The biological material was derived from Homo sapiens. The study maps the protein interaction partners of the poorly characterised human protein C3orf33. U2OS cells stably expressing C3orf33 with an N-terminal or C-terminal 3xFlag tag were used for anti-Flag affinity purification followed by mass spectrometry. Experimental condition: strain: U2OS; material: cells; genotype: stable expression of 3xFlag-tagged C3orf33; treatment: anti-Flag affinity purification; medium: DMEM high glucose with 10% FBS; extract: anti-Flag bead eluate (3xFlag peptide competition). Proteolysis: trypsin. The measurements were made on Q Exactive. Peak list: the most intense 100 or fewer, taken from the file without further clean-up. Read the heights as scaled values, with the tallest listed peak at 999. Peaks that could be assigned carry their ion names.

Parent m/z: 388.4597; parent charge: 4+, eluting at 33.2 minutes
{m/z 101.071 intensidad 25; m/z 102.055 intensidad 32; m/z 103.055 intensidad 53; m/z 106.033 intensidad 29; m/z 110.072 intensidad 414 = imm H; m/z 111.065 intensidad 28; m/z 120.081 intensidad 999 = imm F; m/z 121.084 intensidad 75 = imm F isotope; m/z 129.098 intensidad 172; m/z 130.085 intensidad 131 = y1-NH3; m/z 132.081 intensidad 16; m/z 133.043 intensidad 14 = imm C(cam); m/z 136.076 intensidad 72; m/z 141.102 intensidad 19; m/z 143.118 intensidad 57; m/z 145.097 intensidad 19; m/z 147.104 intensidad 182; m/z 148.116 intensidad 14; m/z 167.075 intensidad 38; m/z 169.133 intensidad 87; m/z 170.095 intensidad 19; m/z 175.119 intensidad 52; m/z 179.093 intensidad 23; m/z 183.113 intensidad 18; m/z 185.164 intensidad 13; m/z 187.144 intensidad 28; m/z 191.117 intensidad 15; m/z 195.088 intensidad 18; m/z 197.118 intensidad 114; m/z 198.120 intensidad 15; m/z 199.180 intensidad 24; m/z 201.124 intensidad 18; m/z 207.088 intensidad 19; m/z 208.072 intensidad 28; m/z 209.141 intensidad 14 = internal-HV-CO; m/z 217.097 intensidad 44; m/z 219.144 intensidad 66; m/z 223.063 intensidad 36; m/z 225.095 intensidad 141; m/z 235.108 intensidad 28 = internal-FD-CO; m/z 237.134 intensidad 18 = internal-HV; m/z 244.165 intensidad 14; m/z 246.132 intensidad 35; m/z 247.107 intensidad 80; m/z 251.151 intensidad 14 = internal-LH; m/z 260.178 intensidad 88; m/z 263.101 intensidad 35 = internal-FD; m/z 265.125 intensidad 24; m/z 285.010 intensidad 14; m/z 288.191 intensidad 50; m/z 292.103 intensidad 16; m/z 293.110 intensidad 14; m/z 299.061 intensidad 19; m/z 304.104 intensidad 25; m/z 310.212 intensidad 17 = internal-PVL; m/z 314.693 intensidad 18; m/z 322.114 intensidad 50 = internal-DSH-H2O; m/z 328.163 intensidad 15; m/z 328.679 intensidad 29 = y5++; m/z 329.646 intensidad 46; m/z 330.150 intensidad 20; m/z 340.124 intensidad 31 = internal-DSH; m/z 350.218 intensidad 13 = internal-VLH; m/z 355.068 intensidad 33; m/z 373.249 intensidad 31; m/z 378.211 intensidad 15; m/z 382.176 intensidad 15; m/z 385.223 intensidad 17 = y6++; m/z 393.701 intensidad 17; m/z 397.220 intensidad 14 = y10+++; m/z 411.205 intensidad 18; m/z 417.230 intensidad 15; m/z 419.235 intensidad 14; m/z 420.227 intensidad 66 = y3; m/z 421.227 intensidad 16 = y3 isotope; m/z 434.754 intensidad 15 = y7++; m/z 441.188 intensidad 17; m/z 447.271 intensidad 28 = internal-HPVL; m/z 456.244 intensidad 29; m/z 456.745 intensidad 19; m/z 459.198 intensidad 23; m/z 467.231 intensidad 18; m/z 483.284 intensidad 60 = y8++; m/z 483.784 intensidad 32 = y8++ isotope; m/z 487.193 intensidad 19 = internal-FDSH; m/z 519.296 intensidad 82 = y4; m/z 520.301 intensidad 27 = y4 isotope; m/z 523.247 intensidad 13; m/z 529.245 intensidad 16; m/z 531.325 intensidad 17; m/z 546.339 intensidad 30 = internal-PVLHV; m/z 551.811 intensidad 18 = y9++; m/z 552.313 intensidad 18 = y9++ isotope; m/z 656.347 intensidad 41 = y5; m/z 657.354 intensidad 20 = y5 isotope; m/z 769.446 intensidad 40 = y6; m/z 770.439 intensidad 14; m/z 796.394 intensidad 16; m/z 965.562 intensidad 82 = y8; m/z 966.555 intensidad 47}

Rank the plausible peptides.
VFDSHPVLHVC[Carbamidomethyl]LK
Chance of being right: 0.99

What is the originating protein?
Fanconi anemia group D2 protein (FANCD2, Q9BXW9), residues 1284 to 1296.

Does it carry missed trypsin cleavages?
No site was missed.

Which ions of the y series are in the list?
y3, y4, y5, y6, y7, y8, y9 and y10.